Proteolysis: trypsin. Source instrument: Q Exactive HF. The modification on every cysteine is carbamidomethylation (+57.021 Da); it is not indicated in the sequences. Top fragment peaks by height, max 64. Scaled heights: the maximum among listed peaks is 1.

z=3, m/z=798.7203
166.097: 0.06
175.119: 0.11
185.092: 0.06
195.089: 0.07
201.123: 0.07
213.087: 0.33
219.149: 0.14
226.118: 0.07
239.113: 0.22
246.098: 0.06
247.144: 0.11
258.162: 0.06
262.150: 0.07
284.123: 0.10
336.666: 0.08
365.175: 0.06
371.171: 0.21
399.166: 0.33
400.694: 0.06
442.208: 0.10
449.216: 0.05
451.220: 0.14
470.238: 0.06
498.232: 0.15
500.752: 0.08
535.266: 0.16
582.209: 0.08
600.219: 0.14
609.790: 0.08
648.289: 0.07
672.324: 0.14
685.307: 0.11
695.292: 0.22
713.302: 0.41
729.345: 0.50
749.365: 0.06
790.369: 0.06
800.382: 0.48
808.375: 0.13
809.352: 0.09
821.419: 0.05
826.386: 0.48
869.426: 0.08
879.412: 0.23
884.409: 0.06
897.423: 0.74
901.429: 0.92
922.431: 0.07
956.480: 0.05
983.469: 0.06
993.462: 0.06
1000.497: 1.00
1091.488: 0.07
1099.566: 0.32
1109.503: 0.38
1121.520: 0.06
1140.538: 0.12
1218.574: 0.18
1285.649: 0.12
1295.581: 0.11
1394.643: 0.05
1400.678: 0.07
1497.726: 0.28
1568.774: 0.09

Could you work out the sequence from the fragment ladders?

A precursor at m/z 798.7203 with charge 3+ means a neutral mass of 2393.139 Da.

y series, reading in from the C-terminus, initial value water plus a proton (19.018):
y1 175.119: +156.101 = R
y2 262.150: +87.031 = S
y4 535.266: +273.116 = a gap that fits C(+57.02) + L/I, or S + W (order open)
y5 672.324: +137.058 = H
y6 729.345: +57.021 = G
y7 800.382: +71.037 = A
y8 901.429: +101.047 = T
y9 1000.497: +99.068 = V
y10 1099.566: +99.069 = V
y11 1285.649: +186.083 = W
y12 1400.678: +115.029 = D
y13 1497.726: +97.048 = P
y14 1568.774: +71.048 = A
From the last y ion up to MH+: 825.37 = an unread stretch

In the b series, reading runs from the N-terminus and begins at a proton (1.007):
b2 239.113: +238.106 = a gap that fits H + T (order open)
b? 600.219: +361.106 = an unread stretch
b? 713.302: +113.083 = L/I
b? 826.386: +113.084 = L/I
b? 897.423: +71.037 = A
b? 1109.503: +212.080 = a gap that fits D + P (order open)
b? 1295.581: +186.078 = W
b? 1394.643: +99.062 = V

The steps fix [238.106 Da][361.106 Da]LLAPDWVVTAGH[273.116 Da]SR, where a mass stands for residues that they leave open. I and L are not distinguished.

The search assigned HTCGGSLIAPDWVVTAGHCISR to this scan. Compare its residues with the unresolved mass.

HT accounts for the 238.106 gap (calc. 238.107).
C[+57.0215]GGS accounts for the 361.106 gap (calc. 361.106).
C[+57.0215]I accounts for the 273.116 gap (calc. 273.115).
Total: 2393.137 Da calculated, 2393.139 Da from the precursor.

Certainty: confident
Ions assigned:
| m/z | ion |
|---|---|
| 1000.50 | y9 |
| 901.43 | y8 |
| 897.42 | b9 |
| 729.35 | y6 |
| 826.39 | b8 |
| 800.38 | y7 |
| 713.30 | b7 |
| 1109.50 | b11 |
| 399.17 | internal-PDW |
| 213.09 | internal-PD |
| 1099.57 | y10 |
| 1497.73 | y13 |
| 879.41 | b9-H2O |
| 695.29 | b7-H2O |
| 239.11 | b2 |
| 535.27 | y4 |
| 498.23 | internal-PDWV |
| 672.32 | y5 |
| 600.22 | b6 |
| 451.22 | y8++ |
| 808.38 | b8-H2O |
| 1285.65 | y11 |
| 175.12 | y1 |
| 1295.58 | b12 |
| 685.31 | a7 |
| 442.21 | y8-H2O++ |
| 284.12 | internal-APD |
| 1568.77 | y14 |
| 869.43 | a9 |
| 582.21 | b6-H2O |
| 336.67 | y5++ |
| 500.75 | y9++ |
| 195.09 | internal-GH |
| 1091.49 | b11-H2O |
| 262.15 | y2 |
| 1400.68 | y12 |
| 201.12 | internal-SL |
| 648.29 | b12++ |
| 400.69 | y7++ |
| 749.37 | y13++ |
| 983.47 | y9-NH3 |
| 884.41 | y8-NH3 |
| 185.09 | internal-PD-CO |
| 365.18 | y6++ |
| 449.22 | b9++ |
| 1394.64 | b13 |